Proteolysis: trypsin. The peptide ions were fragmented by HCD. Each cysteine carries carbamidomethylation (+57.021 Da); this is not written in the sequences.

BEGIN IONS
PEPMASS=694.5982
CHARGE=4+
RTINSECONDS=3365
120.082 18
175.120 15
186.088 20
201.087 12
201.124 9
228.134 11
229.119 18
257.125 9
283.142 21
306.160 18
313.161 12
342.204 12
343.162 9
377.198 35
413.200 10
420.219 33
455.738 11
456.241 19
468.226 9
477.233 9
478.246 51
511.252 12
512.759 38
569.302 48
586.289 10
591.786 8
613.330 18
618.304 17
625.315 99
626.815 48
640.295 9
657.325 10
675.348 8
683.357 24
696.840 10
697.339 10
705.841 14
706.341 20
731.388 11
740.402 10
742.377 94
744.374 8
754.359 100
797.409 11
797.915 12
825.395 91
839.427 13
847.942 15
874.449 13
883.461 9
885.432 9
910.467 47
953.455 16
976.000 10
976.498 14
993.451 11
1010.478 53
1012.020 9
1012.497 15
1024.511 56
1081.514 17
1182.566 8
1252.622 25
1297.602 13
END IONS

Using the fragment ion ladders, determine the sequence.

The precursor ion at m/z 694.5982 carries charge 4+, so its neutral mass is 2774.364 Da.

Stepping through the y ions from the C-terminus, beginning from water plus a proton (19.018):
y1 175.120: +156.102 = R
y2 306.160: +131.040 = M
y3 377.198: +71.038 = A
y4 478.246: +101.048 = T
y5 625.315: +147.069 = F
y6 754.359: +129.044 = E
y7 825.395: +71.036 = A
y8 953.455: +128.060 = Q
y9 1010.478: +57.023 = G
y10 1081.514: +71.036 = A
y11 1182.566: +101.052 = T
y12 1297.602: +115.036 = D
Intact peptide (MH+) less the final y ion: 1477.77 = a stretch of undetermined residues

For the b series, read from the N-terminus and start from a proton (1.007):
b? 613.330: +612.323 = a stretch of undetermined residues
b? 742.377: +129.047 = E
b? 839.427: +97.050 = P
b? 910.467: +71.040 = A
b? 1024.511: +114.044 = N
b? 1252.622: +228.111 = maybe D + L/I, or E + V, or M + P; order not shown

b 1252.622 plus y 1297.602 differs from the neutral mass plus two protons by 226.15 = a gap consistent with L/I + L/I

These singly charged ions give only part of the sequence: [gap 612.323]EPAN[gap 228.111][gap 226.15]DTAGQAEFTAMR.

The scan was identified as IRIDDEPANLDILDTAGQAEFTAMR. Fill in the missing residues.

IRIDD accounts for the 612.323 gap (calc. 612.323).
LD accounts for the 228.111 gap (calc. 228.111).
IL accounts for the 226.15 gap (calc. 226.168).
Peptide mass: 2774.355 Da (calculated).

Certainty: 0.99
Ion assignments: immonium F = 120.082 | y1+ = 175.120 | int(AN) = 186.088 | int(AE) = 201.087 | int(ID-CO) = 201.124 | int(NL) = 228.134 | int(ID) = 229.119 | int(AGQ) = 257.125 | int(PAN) = 283.142 | y2+ = 306.160 | y5++ = 313.161 | int(LDI) = 342.204 | int(NLD) = 343.162 | y3+ = 377.198 | y7++ = 413.200 | b7++ = 420.219 | b8++ = 455.738 | y8-H2O++ = 468.226 | y8++ = 477.233 | y4+ = 478.246 | int(PANLD) = 511.252 | b9++ = 512.759 | b10++ = 569.302 | y11++ = 591.786 | b5+ = 613.330 | b11-NH3++ = 618.304 | y5+ = 625.315 | b11++ = 626.815 | y12-H2O++ = 640.295 | b12++ = 683.357 | y13-H2O++ = 696.840 | y13-H2O++ iso1 = 697.339 | y13++ = 705.841 | y13++ iso1 = 706.341 | b13-NH3++ = 731.388 | b6+ = 742.377 | y6+ = 754.359 | b14++ = 797.409 | b14++ iso1 = 797.915 | y7+ = 825.395 | b7+ = 839.427 | b15++ = 847.942 | b16-H2O++ = 874.449 | b16++ = 883.461 | b8+ = 910.467 | y8+ = 953.455 | b18++ = 976.000 | b18++ iso1 = 976.498 | y9-NH3+ = 993.451 | y9+ = 1010.478 | b9+ = 1024.511 | y10+ = 1081.514 | y11+ = 1182.566 | b11+ = 1252.622 | y12+ = 1297.602